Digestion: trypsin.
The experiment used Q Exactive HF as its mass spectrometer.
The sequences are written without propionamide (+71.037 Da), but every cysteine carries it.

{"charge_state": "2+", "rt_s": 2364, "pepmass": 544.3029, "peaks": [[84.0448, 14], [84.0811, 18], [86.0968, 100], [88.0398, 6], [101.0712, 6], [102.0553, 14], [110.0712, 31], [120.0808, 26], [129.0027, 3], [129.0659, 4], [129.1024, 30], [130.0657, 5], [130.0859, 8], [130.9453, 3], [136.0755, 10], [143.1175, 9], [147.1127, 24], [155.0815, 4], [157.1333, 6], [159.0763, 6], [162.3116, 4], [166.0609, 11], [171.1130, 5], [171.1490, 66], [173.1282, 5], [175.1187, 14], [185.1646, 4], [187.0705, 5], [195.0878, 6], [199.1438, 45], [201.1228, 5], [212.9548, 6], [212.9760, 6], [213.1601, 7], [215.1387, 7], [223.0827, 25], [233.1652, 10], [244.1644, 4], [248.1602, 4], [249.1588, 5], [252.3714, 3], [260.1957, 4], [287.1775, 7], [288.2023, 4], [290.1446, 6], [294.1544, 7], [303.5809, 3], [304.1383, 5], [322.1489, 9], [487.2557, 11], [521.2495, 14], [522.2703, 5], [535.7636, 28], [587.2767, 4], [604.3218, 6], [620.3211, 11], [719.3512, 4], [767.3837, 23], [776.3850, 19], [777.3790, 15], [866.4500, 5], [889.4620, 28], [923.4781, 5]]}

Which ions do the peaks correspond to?
84.0448  imm Q-NH3
84.0811  imm K-NH3
86.0968  imm L/I
88.0398  imm D
101.0712  imm Q
129.1024  y1-H2O
130.0859  y1-NH3
147.1127  y1
171.1490  a2
199.1438  b2
248.1602  y2
294.1544  y5-NH3++
719.3512  y6
776.3850  y7
889.4620  y8
923.4781  b9-H2O

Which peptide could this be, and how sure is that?
VVLGDQDLTK (secure)

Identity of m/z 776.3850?
Ion: y7. m/z: 776.3850. Corresponds to the last 7 residues (GDQDLTK), charge 1+.

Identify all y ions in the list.
y1, y2, y6, y7 and y8.